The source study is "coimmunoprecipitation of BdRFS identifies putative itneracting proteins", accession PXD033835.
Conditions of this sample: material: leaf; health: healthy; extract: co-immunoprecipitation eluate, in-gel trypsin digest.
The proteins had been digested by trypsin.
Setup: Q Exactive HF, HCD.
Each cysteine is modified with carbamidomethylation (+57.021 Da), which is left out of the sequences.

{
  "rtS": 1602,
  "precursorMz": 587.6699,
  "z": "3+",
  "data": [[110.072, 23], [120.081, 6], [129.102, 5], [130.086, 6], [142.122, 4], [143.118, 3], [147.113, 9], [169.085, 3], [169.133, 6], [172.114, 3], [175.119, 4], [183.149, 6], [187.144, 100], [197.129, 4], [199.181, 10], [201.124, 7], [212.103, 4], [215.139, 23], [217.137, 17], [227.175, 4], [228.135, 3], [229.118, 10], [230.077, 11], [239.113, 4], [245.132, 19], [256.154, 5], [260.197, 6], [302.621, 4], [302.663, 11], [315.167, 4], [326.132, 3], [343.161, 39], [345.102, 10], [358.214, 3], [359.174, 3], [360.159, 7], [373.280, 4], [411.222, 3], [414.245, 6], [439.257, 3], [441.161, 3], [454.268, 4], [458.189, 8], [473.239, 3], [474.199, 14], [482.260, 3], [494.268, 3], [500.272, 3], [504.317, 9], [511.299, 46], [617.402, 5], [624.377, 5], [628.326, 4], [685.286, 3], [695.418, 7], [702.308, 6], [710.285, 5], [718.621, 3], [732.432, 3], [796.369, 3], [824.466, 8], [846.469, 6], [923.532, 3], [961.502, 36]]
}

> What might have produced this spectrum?
ELTGVQPLVEALPPAAR (99%)

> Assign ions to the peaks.
175.119 -> y1, 215.139 -> a2, 256.154 -> y5^2+, 414.245 -> y4, 482.260 -> b5-H2O, 494.268 -> y5-NH3, 500.272 -> b5, 511.299 -> y5, 624.377 -> y6, 628.326 -> b6, 695.418 -> y7, 824.466 -> y8, 923.532 -> y9